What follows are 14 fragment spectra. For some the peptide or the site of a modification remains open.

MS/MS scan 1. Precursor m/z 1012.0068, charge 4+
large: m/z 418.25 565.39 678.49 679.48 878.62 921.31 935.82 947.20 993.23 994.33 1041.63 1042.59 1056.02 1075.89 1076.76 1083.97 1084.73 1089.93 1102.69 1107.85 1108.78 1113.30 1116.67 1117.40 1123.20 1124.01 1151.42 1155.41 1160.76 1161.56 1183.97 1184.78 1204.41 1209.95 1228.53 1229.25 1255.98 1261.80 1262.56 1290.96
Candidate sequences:
* IKNPWPNVDAHSGVLLQYYGITEENYYTVLFGVSR via the M+2 peak - tentative
* IKN[+0.9840]PWPNVDAHSGVLLQYYGITEENYYTVLFGVSR via the M+1 peak - speculative
* IKNPWPN[+0.9840]VDAHSGVLLQYYGITEENYYTVLFGVSR via the M+1 peak - speculative
Fragment matches for the leading candidate: {"418.25": "y4", "565.39": "y5", "678.49": "y6", "878.62": "y8", "1041.63": "y9", "1151.42": "y19^2+", "935.82": "b17^2+", "1183.97": "b21^2+", "947.20": "b25^3+", "1056.02": "b27^3+", "1228.53": "b32^3+", "679.48": "y6 isotope", "1042.59": "y9 isotope"}

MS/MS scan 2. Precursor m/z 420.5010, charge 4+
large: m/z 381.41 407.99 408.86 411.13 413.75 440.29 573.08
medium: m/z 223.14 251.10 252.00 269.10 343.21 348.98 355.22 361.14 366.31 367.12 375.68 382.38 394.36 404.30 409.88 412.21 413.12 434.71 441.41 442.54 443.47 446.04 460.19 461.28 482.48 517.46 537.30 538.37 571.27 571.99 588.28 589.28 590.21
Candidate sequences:
* KPEPPKKAAPPPPPAR via the M+1 peak - good
Fragment matches: {"343.21": "y3", "440.29": "y4", "537.30": "y5", "366.31": "y7^2+", "355.22": "b3", "571.27": "b11^2+", "381.41": "b11^3+", "413.75": "b12^3+", "441.41": "y4 isotope", "538.37": "y5 isotope"}

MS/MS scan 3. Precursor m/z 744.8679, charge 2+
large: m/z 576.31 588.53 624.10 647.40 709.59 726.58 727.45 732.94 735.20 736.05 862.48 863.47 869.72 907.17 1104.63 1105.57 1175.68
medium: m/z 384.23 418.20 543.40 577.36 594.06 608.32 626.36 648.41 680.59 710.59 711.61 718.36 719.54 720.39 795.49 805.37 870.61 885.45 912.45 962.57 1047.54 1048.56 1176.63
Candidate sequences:
* AGLAAGGQGSAAGTGWR via the M+1 peak - firm
Fragment matches: {"418.20": "y3", "576.31": "y5", "647.40": "y6", "718.36": "y7", "805.37": "y8", "862.48": "y9", "1047.54": "y11", "1104.63": "y12", "1175.68": "y13", "588.53": "y13^2+", "624.10": "y14^2+", "680.59": "y15^2+", "384.23": "b5", "626.36": "b8", "912.45": "b12", "608.32": "b8-18", "735.20": "precursor-18^2+", "577.36": "y5 isotope", "719.54": "y7 isotope", "863.47": "y9 isotope", "1105.57": "y12 isotope", "1176.63": "y13 isotope"}

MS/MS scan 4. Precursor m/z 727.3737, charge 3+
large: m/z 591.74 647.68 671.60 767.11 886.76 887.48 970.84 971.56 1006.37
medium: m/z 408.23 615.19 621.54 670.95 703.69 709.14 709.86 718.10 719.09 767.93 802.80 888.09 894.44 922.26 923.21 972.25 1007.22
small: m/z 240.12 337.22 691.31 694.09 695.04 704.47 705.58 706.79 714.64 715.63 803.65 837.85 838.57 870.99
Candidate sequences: no peptide assigned

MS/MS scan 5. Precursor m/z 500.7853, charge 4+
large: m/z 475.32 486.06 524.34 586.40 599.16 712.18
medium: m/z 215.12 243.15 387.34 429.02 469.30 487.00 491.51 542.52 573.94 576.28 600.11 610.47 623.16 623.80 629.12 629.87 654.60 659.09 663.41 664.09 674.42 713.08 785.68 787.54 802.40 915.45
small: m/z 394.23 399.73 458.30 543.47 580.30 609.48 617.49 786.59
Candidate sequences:
* IEGEFPELLPIKESLRK via the M+2 peak - firm
Fragment matches: {"486.06": "y8^2+", "542.52": "y9^2+", "599.16": "y10^2+", "663.41": "y11^2+", "712.18": "y12^2+", "475.32": "y12^3+", "785.68": "y13^2+", "524.34": "y13^3+", "586.40": "y15^3+", "629.12": "y16^3+", "243.15": "b2", "576.28": "b5", "802.40": "b7", "915.45": "b8", "458.30": "b8^2+", "654.60": "y11-18^2+", "215.12": "a2"}

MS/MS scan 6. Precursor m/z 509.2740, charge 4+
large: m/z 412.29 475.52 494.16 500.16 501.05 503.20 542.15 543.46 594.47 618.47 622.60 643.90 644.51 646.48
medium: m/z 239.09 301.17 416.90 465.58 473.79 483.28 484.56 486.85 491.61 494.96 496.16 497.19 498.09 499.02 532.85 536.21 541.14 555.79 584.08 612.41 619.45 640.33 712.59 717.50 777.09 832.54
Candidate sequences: unassigned

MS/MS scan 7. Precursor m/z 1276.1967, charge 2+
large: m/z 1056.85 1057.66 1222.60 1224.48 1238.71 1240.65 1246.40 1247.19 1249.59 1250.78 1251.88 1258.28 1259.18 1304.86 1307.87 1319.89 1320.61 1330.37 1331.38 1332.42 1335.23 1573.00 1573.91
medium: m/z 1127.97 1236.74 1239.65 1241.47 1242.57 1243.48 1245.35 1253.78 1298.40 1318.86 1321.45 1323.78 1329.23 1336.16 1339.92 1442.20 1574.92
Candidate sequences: unknown

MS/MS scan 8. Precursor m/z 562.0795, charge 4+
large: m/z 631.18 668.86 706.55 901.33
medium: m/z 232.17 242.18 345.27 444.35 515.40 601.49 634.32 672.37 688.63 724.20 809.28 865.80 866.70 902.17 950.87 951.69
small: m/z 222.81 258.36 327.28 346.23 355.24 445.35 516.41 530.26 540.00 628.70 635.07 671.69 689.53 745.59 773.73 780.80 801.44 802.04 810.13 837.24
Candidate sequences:
* GALLPVLSTDKHLAEALAVIGR via the M+1 peak - good
Fragment matches: {"232.17": "y2", "345.27": "y3", "444.35": "y4", "222.81": "y4^2+", "515.40": "y5", "631.18": "y18^3+", "668.86": "y19^3+", "706.55": "y20^3+", "242.18": "b3", "355.24": "b4", "809.28": "b16^2+", "865.80": "b17^2+", "901.33": "b18^2+", "601.49": "b18^3+", "950.87": "b19^2+", "634.32": "b19^3+", "445.35": "y4 isotope", "516.41": "y5 isotope"}

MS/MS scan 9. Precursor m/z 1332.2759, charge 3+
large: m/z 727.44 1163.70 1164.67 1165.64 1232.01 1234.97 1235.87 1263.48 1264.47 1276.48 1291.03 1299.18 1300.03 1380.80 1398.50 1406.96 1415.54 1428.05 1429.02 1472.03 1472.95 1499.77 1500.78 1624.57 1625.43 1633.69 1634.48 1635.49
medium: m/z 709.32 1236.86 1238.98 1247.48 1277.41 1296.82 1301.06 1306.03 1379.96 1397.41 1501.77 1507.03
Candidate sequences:
* MTPQLGVPPEEC[+57.0215]GAAVAAESSTGTWTTVWTDGLTSLDR via the M+3 peak - speculative
Fragment matches: {"1163.70": "y10", "1263.48": "y24^2+", "1406.96": "y27^2+", "1472.03": "y28^2+", "1633.69": "y31^2+", "727.44": "b7", "1415.54": "b28^2+", "709.32": "b7-18", "1306.03": "b26-18^2+", "1398.50": "y27-18^2+ or y27-17^2+", "1164.67": "y10 isotope"}

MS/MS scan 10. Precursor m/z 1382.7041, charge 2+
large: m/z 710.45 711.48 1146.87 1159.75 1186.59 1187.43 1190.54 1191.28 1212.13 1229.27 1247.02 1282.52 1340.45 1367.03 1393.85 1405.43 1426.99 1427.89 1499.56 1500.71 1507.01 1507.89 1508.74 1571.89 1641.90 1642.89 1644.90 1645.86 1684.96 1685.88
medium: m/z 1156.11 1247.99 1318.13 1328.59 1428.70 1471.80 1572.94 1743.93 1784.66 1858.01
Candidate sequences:
* NPHVRPHAAVSSSASGRPAAAAAVAAGAGR - tentative
* PAHTAGTGVDGTGAATSSAALPLSQGGRKK - speculative
Fragment matches for the leading candidate: {"1685.88": "y20", "1784.66": "y21", "1340.45": "b13", "1393.85": "b14-18"}

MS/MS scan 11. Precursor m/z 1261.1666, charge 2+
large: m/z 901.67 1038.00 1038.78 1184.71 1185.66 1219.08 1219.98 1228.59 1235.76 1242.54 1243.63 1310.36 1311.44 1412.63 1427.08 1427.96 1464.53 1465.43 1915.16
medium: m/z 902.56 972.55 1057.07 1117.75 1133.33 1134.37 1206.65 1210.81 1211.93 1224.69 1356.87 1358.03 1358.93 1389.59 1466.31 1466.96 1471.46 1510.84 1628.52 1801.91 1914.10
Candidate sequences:
* IQVEHPVTEMITGVDLIQEQIK via the M+1 peak - tentative
* PGLRHASDLANQQAYRAPSTLVR - speculative
Fragment matches for the leading candidate: {"1356.87": "y12", "1914.10": "y17", "1358.03": "y12 isotope"}

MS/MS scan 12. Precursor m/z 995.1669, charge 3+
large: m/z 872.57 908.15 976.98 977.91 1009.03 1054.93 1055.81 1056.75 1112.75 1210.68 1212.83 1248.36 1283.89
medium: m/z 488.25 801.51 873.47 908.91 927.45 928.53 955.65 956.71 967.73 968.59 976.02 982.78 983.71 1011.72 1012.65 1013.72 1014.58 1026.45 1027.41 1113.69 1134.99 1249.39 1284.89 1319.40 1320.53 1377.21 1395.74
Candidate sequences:
* MLAAALGPELAAEC[+57.0215]GLTEAVAALEAAAAGGGR via the M+1 peak - tentative
Fragment matches: {"488.25": "y6", "872.57": "y10", "1014.58": "y12", "967.73": "b10", "1112.75": "b23^2+", "1212.83": "b25^2+", "1248.36": "b26^2+", "1283.89": "b27^2+", "1319.40": "b28^2+", "928.53": "y20-18^2+", "976.02": "b20-18^2+", "1011.72": "b21-18^2+", "1395.74": "b31-18^2+"}

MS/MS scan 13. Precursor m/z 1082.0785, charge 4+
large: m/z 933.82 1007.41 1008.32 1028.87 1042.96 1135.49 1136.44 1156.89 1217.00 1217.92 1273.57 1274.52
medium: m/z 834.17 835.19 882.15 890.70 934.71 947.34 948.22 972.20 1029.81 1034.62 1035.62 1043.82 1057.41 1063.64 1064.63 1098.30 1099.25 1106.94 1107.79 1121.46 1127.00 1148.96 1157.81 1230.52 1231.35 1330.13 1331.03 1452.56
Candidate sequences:
* AAIRDPDPVVFLENEILYGQAFPVTPQ[+0.9840]VLDKDFVLPIGK - speculative
* AAIRDPDPVVFLENEILYGQ[+0.9840]AFPVTPQVLDKDFVLPIGK - speculative
* AAIRDPDPVVFLENEILYGQAFPVTPQVLDKDFVLPIGK via the M+1 peak - speculative
* AAIRDPDPVVFLEN[+0.9840]EILYGQAFPVTPQVLDKDFVLPIGK - speculative
Fragment matches for the leading candidate: {"1042.96": "y19^2+", "1106.94": "y20^2+", "1135.49": "y21^2+", "1217.00": "y22^2+", "1273.57": "y23^2+", "1330.13": "y24^2+", "1034.62": "b10", "834.17": "b15^2+", "890.70": "b16^2+", "947.34": "b17^2+", "1028.87": "b18^2+", "1057.41": "b19^2+", "1121.46": "b20^2+", "1156.89": "b21^2+", "1230.52": "b22^2+", "1098.30": "y20-18^2+ or y29^3+", "1035.62": "b10 isotope"}

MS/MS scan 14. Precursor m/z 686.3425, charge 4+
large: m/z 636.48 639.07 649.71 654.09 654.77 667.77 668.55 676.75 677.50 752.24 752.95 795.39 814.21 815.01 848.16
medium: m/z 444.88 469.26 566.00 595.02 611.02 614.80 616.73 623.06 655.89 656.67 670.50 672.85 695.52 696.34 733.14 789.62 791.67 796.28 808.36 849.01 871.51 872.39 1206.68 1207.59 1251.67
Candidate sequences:
* GAATGEGLGNAFLSHIAAVDGIFHVC[+57.0215]R via the M+2 peak - good
Fragment matches: {"444.88": "y7^2+", "623.06": "y11^2+", "791.67": "y14^2+", "848.16": "y15^2+", "566.00": "y15^3+", "676.75": "y18^3+", "695.52": "y19^3+", "733.14": "y20^3+", "752.24": "y21^3+", "795.39": "y22^3+", "814.21": "y23^3+", "469.26": "b6-18", "696.34": "b9-18", "614.80": "y16^3+ or b14-18^2+"}

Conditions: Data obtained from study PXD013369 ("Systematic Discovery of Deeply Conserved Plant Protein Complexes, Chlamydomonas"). The biological material was derived from Chlamydomonas reinhardtii. Experimental condition: run type: fraction series; strain: UTEX 2337 (cell wall-less); material: whole cells; extract: nuclear extract (CelLytic PN kit); method: size exclusion fractionation (BioSep-SEC-s4000), Orbitrap Fusion; fraction: 34. Protein digestion was performed with trypsin. Fragment m/z values are accurate only to about 0.5.